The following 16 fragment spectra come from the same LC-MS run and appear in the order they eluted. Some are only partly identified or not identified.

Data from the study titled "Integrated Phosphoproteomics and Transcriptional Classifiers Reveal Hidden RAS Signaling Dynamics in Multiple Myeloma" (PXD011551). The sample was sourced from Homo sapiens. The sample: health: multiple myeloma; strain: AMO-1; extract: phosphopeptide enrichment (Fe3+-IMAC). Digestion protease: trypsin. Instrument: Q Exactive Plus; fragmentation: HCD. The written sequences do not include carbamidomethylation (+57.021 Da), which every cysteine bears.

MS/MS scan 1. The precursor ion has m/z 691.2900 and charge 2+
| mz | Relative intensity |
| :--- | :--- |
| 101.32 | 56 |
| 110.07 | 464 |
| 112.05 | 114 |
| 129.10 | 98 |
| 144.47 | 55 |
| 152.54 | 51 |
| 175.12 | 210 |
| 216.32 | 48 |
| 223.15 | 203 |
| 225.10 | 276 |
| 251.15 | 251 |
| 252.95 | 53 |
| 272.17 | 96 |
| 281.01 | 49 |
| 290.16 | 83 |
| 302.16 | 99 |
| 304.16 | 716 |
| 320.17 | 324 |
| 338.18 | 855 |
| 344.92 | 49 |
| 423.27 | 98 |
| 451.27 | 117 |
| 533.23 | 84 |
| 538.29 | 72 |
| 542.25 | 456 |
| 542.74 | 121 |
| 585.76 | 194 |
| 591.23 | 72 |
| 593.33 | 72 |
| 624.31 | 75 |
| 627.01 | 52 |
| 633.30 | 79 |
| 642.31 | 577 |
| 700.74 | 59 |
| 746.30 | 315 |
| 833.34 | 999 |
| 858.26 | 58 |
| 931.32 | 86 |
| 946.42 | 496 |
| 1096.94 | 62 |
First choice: ISHLSGS[Phospho]GSGDER [50%]; alternatively ISHLSGSGS[Phospho]GDER [45%]
These differ only in where the modification sits.
Assigned peaks (top candidate):
110.07: immonium H
175.12: y1
223.15: internal HL-CO
225.10: internal SH
251.15: internal HL
304.16: y2
320.17: b3-H2O
338.18: b3
423.27: a4
451.27: b4
538.29: b5
542.25: y11-H3PO4(2+)
585.76: y12-H3PO4(2+)
591.23: y11(2+)
642.31: prec-H3PO4(2+)
746.30: y8-H3PO4
833.34: y9-H3PO4
931.32: y9
946.42: y10-H3PO4

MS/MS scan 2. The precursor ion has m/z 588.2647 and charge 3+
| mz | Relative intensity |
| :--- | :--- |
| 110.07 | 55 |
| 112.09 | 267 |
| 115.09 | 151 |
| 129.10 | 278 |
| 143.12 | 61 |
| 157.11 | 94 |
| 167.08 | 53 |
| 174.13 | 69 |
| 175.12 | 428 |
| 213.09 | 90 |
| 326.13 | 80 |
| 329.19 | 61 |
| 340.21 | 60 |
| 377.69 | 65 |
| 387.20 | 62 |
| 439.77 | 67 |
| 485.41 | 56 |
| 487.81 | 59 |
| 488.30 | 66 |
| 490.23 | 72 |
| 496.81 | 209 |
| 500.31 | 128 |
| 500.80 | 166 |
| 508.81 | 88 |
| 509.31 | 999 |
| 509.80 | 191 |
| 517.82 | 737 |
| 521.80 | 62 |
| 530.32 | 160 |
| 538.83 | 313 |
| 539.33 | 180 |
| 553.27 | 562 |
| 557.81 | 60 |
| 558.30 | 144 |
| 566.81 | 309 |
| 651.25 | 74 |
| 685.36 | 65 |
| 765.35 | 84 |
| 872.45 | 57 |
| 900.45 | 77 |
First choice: ATRPASTSQPDPS[Phospho]PDR [90%]
Mods: phosphorylation on S13
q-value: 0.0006
Assigned peaks:
112.09: immonium R-NH3
157.11: y1-H2O
175.12: y1
326.13: y5(2+)
329.19: b3
377.69: b8-H2O(2+)
387.20: y3
553.27: y5-H3PO4
651.25: y5
685.36: b7
765.35: y7-H3PO4
900.45: b9

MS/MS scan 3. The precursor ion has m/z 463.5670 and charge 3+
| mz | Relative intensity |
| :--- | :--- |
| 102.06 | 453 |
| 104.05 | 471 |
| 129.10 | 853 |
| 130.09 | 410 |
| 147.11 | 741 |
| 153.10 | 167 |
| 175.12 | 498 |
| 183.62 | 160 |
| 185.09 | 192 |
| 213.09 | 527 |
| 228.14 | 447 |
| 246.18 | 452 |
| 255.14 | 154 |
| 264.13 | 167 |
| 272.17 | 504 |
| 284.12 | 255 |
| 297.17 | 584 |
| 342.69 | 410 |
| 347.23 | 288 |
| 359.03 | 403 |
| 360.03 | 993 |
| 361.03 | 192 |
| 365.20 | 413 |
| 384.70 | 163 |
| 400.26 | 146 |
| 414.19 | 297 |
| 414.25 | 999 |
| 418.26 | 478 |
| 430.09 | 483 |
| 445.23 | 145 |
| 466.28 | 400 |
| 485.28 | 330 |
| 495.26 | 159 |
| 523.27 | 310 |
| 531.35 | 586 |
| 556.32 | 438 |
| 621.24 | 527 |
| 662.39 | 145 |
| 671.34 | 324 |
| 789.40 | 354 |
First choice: KKES[Phospho]SSMLATVK [45%]; alternatively KKESS[Phospho]SMLATVK [30%]; alternatively KKESSS[Phospho]MLATVK [20%]
These differ only in where the modification sits.
Assigned peaks (top candidate):
102.06: immonium E
104.05: immonium M
129.10: b2(2+)
130.09: y1-NH3
147.11: y1
246.18: y2
347.23: y3
400.26: y4-H2O
418.26: y4
523.27: b10-H3PO4(2+)
531.35: y5
662.39: y6

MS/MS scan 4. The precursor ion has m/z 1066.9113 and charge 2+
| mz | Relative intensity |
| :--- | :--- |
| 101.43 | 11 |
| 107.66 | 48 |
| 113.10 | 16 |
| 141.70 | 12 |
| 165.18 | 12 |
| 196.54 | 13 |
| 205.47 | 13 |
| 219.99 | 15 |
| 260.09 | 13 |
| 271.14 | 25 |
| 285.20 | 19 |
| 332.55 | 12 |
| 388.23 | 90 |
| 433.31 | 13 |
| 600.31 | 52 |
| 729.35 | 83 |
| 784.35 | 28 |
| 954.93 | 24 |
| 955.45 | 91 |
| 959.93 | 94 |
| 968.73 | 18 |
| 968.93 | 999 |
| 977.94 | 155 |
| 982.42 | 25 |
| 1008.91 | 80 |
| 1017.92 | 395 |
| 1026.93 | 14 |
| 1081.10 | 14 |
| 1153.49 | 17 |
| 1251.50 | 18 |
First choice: RKAEDS[Phospho]DS[Phospho]EPEPEDNVR [90%]
Mods: phosphorylation on S6 and phosphorylation on S8
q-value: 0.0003
Assigned peaks:
285.20: b2
388.23: y3
600.31: b5
729.35: y6
784.35: b7-H3PO4
955.45: y8
1017.92: prec-H3PO4(2+)
1153.49: y10-H3PO4
1251.50: y10

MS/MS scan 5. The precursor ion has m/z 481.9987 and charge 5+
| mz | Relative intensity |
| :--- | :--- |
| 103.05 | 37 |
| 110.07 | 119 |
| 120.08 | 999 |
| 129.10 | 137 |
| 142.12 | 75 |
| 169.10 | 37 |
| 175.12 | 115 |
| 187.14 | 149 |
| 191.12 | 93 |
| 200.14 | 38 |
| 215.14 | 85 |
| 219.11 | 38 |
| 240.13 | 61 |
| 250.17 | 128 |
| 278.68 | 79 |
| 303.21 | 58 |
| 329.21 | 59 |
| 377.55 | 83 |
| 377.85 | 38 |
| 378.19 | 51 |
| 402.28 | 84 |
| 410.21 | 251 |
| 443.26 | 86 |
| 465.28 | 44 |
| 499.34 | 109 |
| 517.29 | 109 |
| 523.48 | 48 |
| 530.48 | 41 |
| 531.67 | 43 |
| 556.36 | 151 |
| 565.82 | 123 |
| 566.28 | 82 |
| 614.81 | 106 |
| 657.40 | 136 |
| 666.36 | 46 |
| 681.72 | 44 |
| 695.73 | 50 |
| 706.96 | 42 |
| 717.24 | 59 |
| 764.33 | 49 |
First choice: FAS[Phospho]DDEHDEHDENGATGPVKR [90%]
Mods: phosphorylation on S3
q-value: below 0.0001
Assigned peaks:
110.07: immonium H
120.08: immonium F
175.12: y1
191.12: a2
219.11: b2
250.17: y4(2+)
278.68: y5(2+)
303.21: y2
329.21: y6(2+)
402.28: y3
499.34: y4
556.36: y5
657.40: y6

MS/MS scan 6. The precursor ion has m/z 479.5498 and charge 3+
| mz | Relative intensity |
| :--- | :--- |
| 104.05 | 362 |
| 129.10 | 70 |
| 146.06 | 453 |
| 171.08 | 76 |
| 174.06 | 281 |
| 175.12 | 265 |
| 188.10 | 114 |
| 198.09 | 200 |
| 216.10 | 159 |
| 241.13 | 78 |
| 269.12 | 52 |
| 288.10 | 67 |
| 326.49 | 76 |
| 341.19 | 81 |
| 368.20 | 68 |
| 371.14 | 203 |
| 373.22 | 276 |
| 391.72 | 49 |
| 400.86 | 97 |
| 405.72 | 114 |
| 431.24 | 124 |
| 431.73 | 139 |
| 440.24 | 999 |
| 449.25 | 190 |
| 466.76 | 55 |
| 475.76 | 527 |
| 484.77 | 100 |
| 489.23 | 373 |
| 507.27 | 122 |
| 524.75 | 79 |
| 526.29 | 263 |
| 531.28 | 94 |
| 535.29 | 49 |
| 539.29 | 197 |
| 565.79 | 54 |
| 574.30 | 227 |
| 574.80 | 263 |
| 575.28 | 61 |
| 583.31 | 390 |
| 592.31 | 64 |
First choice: [Acetyl]-MNTAPSRPS[Phospho]PTR [90%]; alternatively [Acetyl]-MNTAPS[Phospho]RPSPTR [5%]
These differ only in where the modification sits.
Mods: acetylation on the N-terminus and phosphorylation on S9
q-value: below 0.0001
Assigned peaks (top candidate):
104.05: immonium M
146.06: a1
174.06: b1
175.12: y1
188.10: internal NT-CO
198.09: internal NT-H2O
216.10: internal NT
288.10: b2
341.19: internal PSR
371.14: b3-H2O
373.22: y3
391.72: y7-H3PO4(2+)
440.24: y8-H3PO4(2+)
475.76: y9-H3PO4(2+)
489.23: y8(2+)
524.75: y9(2+)
526.29: y10-H3PO4(2+)
539.29: y5-H3PO4
583.31: y11-H3PO4(2+)

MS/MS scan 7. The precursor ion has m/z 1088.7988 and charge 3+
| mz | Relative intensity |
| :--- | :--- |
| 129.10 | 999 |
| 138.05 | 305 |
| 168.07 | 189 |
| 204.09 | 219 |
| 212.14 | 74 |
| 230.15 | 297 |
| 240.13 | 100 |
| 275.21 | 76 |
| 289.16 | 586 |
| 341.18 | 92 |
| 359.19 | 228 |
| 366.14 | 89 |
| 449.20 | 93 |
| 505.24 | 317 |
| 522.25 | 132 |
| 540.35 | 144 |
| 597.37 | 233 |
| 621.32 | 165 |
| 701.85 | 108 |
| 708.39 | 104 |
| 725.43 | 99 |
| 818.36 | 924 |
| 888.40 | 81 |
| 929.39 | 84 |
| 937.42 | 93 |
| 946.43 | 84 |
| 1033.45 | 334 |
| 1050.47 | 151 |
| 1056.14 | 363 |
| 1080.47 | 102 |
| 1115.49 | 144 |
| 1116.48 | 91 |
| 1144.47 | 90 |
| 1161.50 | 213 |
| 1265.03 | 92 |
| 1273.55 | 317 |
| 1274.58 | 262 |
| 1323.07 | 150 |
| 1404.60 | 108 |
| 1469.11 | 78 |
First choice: TKEYVSNDAAQS[Phospho]DDEEKLQSQPTDTDGGR [98%]
Mods: phosphorylation on S12
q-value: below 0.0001
Assigned peaks:
212.14: b2-H2O
230.15: b2
289.16: y3
341.18: b3-H2O
359.19: b3
505.24: y5
522.25: b4
621.32: b5
701.85: y13(2+)
818.36: y8
888.40: y16(2+)
929.39: y9-NH3
937.42: b8
946.43: y9
1033.45: y10
1056.14: prec-H3PO4(3+)
1115.49: y21-H3PO4(2+)
1116.48: b19(2+)
1144.47: y11-NH3
1161.50: y11
1273.55: y24-H3PO4(2+)
1274.58: y12
1323.07: b23(2+)
1404.60: y26-H3PO4(2+)
1469.11: y27-H3PO4(2+)

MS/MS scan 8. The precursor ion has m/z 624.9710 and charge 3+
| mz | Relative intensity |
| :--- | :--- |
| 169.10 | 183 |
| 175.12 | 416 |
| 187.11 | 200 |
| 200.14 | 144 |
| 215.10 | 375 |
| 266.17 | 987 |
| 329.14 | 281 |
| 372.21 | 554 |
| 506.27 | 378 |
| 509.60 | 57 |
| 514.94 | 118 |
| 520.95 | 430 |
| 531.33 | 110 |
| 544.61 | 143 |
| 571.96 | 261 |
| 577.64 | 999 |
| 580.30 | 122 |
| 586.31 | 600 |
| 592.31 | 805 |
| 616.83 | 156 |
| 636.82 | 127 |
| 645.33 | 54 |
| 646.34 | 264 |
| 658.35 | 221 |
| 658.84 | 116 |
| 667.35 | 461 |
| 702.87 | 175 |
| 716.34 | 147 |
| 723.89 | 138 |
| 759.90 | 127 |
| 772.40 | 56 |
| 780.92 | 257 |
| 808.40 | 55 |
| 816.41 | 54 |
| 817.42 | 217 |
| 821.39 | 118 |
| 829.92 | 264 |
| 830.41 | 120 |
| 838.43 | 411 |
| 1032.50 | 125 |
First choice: VDNLTYRTS[Phospho]PDSLRR [90%]; alternatively VDNLTYRT[Phospho]SPDSLRR [10%]
These differ only in where the modification sits.
Mods: phosphorylation on S9
Assigned peaks (top candidate):
175.12: y1
187.11: a2
215.10: b2
266.17: y4(2+)
329.14: b3
372.21: y6(2+)
531.33: y4
592.31: prec-H3PO4(3+)
616.83: y10-H3PO4(2+)
667.35: y11-H3PO4(2+)
716.34: y11(2+)
723.89: y12-H3PO4(2+)
780.92: y13-H3PO4(2+)
821.39: y13-NH3(2+)
838.43: y14-H3PO4(2+)
1032.50: b9-H3PO4

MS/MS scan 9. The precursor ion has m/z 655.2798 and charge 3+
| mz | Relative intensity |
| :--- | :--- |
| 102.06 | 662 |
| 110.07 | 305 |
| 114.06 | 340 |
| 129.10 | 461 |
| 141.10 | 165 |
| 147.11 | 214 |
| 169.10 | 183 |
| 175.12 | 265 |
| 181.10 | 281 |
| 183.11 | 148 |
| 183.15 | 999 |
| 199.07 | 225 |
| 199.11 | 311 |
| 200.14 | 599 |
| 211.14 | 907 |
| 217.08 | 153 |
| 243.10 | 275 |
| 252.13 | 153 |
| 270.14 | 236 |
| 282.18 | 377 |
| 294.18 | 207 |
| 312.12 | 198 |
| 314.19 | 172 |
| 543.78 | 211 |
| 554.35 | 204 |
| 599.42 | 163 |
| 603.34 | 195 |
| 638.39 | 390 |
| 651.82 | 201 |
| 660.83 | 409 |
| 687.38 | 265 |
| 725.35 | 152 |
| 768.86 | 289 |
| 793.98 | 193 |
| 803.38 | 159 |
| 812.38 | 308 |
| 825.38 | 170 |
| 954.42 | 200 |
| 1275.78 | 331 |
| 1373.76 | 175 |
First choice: [Acetyl]-AESSESFTMASS[Phospho]PAQRR [70%]; alternatively [Acetyl]-AESSESFTMAS[Phospho]SPAQRR [20%]; alternatively [Acetyl]-AESSESFT[Phospho]MASSPAQRR [5%]
These differ only in where the modification sits.
Assigned peaks (top candidate):
102.06: immonium E
114.06: b1
175.12: y1
243.10: b2
312.12: b3-H2O
314.19: y5(2+)
543.78: y10-H3PO4(2+)
660.83: y12-H3PO4(2+)
725.35: y13-H3PO4(2+)
768.86: y14-H3PO4(2+)
812.38: y15-H3PO4(2+)

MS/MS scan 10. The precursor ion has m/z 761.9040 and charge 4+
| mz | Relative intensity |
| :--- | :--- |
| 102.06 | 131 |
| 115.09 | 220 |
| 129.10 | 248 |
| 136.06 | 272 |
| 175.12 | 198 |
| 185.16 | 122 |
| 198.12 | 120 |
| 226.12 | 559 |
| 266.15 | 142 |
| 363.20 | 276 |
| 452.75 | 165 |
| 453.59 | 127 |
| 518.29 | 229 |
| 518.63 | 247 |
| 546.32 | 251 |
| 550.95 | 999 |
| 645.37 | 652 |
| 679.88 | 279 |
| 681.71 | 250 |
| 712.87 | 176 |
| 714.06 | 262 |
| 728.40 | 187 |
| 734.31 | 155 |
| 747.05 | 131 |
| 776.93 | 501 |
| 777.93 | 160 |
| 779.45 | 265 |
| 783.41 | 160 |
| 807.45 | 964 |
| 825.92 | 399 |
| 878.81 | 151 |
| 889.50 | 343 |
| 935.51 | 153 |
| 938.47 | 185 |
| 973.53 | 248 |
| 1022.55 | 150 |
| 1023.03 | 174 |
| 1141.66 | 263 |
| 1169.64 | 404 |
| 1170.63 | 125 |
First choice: AATAARPPAPPPAPQPPS[Phospho]PTPSPPRPTLAR [90%]
Mods: phosphorylation on S18
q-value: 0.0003
Assigned peaks:
115.09: a2
175.12: y1
226.12: b3-H2O
266.15: internal PPA
363.20: internal PPAP
452.75: b10(2+)
546.32: y10(2+)
550.95: y15(3+)
645.37: y12(2+)
679.88: y13-H3PO4(2+)
728.40: y14-H3PO4(2+)
776.93: y15-H3PO4(2+)
779.45: a9
807.45: b9
825.92: y15(2+)
889.50: y17-H3PO4(2+)
938.47: y17(2+)
973.53: y19-H3PO4(2+)
1169.64: b13

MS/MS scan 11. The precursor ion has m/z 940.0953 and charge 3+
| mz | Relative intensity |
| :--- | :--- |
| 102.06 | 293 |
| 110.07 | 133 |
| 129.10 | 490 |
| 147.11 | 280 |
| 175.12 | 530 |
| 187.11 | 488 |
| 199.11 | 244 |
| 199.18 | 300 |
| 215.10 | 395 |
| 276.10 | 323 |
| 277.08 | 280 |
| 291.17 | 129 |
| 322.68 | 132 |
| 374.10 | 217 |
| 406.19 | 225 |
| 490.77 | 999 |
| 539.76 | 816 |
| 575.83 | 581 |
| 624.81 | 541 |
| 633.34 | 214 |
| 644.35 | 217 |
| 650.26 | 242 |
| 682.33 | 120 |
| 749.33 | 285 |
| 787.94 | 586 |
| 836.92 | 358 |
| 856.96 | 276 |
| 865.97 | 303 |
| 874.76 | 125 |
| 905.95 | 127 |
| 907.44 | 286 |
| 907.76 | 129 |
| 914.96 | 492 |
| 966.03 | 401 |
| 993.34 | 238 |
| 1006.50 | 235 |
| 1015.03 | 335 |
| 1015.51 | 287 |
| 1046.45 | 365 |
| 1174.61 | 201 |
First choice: AGM[Oxidation]SSNQSISS[Phospho]PVLDAVPRT[Phospho]PSRER [85%]
Mods: oxidation on M3, phosphorylation on S11 and phosphorylation on T20
Assigned peaks:
102.06: immonium E
175.12: y1
276.10: b3
322.68: y5(2+)
490.77: y8-H3PO4(2+)
539.76: y8(2+)
575.83: y10-H3PO4(2+)
624.81: y10(2+)
633.34: y11-H3PO4(2+)
644.35: y5
682.33: y11(2+)
787.94: y14-H3PO4(2+)
836.92: y14(2+)
907.44: prec-H3PO4(3+)
914.96: y16-H3PO4(2+)

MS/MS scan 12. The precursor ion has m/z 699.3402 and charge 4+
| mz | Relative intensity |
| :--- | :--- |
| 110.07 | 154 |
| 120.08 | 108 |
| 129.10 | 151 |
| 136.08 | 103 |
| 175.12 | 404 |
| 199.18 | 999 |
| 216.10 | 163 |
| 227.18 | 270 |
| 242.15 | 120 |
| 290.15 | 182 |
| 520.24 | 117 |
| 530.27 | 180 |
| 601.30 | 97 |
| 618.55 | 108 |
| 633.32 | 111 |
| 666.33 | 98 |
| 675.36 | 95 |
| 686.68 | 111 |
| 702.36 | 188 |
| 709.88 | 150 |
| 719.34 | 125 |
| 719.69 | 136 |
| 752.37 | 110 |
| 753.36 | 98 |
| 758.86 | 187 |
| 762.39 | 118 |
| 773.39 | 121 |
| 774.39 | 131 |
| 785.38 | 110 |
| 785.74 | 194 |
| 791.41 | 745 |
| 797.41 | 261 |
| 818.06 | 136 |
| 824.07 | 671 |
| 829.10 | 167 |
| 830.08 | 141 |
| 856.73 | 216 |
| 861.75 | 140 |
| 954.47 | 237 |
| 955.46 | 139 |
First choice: LLS[Phospho]QVVRPQESRSLS[Phospho]PSHLTEDR [30%]; alternatively LLSQVVRPQES[Phospho]RSLS[Phospho]PSHLTEDR [20%]; alternatively LLSQVVRPQESRS[Phospho]LS[Phospho]PSHLTEDR [15%]; alternatively LLS[Phospho]QVVRPQESRS[Phospho]LSPSHLTEDR [10%]
These differ only in where the modification sits.
Assigned peaks (top candidate):
110.07: immonium H
175.12: y1
199.18: a2
227.18: b2
290.15: y2
520.24: y4
633.32: y5
702.36: b6-H2O
752.37: y6-H2O
753.36: y6-NH3
856.73: y21(3+)
954.47: y8

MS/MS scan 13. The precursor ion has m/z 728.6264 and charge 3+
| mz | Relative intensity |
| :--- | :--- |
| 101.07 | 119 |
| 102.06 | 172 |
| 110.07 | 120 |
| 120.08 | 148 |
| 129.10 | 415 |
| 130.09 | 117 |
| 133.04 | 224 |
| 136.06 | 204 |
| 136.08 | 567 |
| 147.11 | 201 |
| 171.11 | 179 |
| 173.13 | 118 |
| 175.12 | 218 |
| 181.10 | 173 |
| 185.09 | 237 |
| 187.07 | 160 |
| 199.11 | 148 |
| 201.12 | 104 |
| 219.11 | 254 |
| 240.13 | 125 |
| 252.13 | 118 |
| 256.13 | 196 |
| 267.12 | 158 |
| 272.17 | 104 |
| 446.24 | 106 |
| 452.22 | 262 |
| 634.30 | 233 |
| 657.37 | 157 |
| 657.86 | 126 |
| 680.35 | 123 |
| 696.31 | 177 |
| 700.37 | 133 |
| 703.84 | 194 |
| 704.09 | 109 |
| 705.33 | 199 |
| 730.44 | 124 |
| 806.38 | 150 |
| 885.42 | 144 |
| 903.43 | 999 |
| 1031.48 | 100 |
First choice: TASDTDSS[Phospho]YCIPTAGMSPSR [20%]; alternatively TASDTDS[Phospho]SYCIPTAGMSPSR [20%]; alternatively TASDTDSSY[Phospho]CIPTAGMSPSR [15%]; alternatively TAS[Phospho]DTDSSYCIPTAGMSPSR [15%]
These differ only in where the modification sits.
Assigned peaks (top candidate):
133.04: immonium C(cam)
136.08: immonium Y
175.12: y1
446.24: y4
452.22: y9(2+)
634.30: y6
705.33: y7
806.38: y8
885.42: y9-H2O
903.43: y9

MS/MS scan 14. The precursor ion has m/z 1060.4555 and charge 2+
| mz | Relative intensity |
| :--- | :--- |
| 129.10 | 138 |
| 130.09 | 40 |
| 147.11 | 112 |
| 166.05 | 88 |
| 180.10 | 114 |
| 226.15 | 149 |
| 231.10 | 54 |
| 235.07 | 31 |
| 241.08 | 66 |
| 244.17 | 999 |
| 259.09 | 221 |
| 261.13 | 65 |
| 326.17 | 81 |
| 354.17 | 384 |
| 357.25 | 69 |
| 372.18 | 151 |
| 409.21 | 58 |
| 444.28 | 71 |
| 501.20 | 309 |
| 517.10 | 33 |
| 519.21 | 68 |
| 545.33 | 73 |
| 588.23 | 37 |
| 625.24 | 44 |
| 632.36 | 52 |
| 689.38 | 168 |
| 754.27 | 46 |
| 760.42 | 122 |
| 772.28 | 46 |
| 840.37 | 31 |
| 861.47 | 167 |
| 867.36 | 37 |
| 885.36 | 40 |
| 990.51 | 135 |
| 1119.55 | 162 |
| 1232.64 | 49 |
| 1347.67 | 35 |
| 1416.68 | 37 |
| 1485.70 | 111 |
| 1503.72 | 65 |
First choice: EELM[Oxidation]SS[Phospho]DLEETAGSTSIPK [60%]; alternatively EELM[Oxidation]S[Phospho]SDLEETAGSTSIPK [40%]
These differ only in where the modification sits.
Assigned peaks (top candidate):
129.10: y1-H2O
130.09: y1-NH3
147.11: y1
226.15: y2-H2O
231.10: a2
235.07: internal M[Oxidation]S
241.08: b2-H2O
244.17: y2
259.09: b2
261.13: internal LM[Oxidation]
354.17: b3-H2O
357.25: y3
372.18: b3
444.28: y4
501.20: b4-H2O
517.10: internal M[Oxidation]SS[Phospho]D
519.21: b4
545.33: y5
588.23: b5-H2O
632.36: y6
689.38: y7
760.42: y8
861.47: y9
990.51: y10
1119.55: y11
1232.64: y12
1347.67: y13
1416.68: y14-H3PO4
1503.72: y15-H3PO4

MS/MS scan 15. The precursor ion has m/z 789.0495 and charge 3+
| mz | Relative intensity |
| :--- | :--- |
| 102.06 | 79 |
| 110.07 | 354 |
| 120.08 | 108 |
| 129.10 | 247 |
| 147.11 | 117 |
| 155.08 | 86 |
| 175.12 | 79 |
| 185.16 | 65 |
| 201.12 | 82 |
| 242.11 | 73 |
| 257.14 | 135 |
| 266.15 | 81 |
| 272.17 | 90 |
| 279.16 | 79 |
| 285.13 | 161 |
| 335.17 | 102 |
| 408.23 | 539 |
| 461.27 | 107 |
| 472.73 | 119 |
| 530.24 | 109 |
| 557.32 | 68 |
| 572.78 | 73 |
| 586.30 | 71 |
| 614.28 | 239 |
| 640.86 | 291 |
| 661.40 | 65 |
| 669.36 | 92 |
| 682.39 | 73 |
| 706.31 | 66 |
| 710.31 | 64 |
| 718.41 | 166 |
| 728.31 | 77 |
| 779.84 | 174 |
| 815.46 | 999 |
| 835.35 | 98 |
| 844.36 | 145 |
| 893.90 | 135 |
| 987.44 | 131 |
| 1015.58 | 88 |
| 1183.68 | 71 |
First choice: GDGGSTTGLSAT[Phospho]PPASLPGSLTNVK [55%]; alternatively GDGGS[Phospho]TTGLSATPPASLPGSLTNVK [15%]; alternatively GDGGST[Phospho]TGLSATPPASLPGSLTNVK [5%]; alternatively GDGGSTT[Phospho]GLSATPPASLPGSLTNVK [5%]
These differ only in where the modification sits.
Assigned peaks (top candidate):
129.10: y1-H2O
147.11: y1
155.08: internal PG
201.12: internal LS
242.11: internal PGS
266.15: internal PPA
408.23: y8(2+)
461.27: y4
557.32: y5-NH3
640.86: y13(2+)
682.39: y14-H3PO4(2+)
718.41: y7
728.31: b9-H2O
815.46: y8
987.44: b12-H3PO4
1015.58: y10
1183.68: y12

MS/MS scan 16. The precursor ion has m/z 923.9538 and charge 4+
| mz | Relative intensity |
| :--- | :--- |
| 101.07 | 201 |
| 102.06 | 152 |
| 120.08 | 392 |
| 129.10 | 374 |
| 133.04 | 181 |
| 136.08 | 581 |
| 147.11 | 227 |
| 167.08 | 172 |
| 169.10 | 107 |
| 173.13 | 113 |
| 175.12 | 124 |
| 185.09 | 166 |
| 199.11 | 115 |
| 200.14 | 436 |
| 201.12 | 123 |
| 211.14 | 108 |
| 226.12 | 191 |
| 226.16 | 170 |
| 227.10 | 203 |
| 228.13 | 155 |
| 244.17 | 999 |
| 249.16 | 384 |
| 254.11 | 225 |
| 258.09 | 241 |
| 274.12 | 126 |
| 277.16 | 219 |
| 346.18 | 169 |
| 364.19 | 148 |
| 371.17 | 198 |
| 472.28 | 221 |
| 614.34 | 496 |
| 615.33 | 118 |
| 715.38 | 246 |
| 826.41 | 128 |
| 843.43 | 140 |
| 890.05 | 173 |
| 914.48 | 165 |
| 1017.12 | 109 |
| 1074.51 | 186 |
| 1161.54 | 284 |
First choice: LYSISS[Phospho]QVSSAVMKSLLCLPSSISCAQTPCIPK [20%]; alternatively LYSISSQVS[Phospho]SAVMKSLLCLPSSISCAQTPCIPK [15%]; alternatively LYSISSQVSS[Phospho]AVMKSLLCLPSSISCAQTPCIPK [15%]; alternatively LYSIS[Phospho]SQVSSAVMKSLLCLPSSISCAQTPCIPK [10%]
These differ only in where the modification sits.
Assigned peaks (top candidate):
101.07: immonium Q
129.10: y1-H2O
133.04: immonium C(cam)
136.08: immonium Y
147.11: y1
167.08: internal PS-H2O
173.13: internal SI-CO
185.09: internal PS
199.11: internal TP
200.14: internal QV-CO
201.12: internal SI
211.14: internal LP
226.16: y2-H2O
228.13: internal QV
244.17: y2
249.16: a2
258.09: internal PC
274.12: internal LC
277.16: b2
346.18: b3-H2O
364.19: b3
371.17: internal CLP
614.34: y5
715.38: y6
826.41: y7-NH3
843.43: y7
914.48: y8
1074.51: y9
1161.54: y10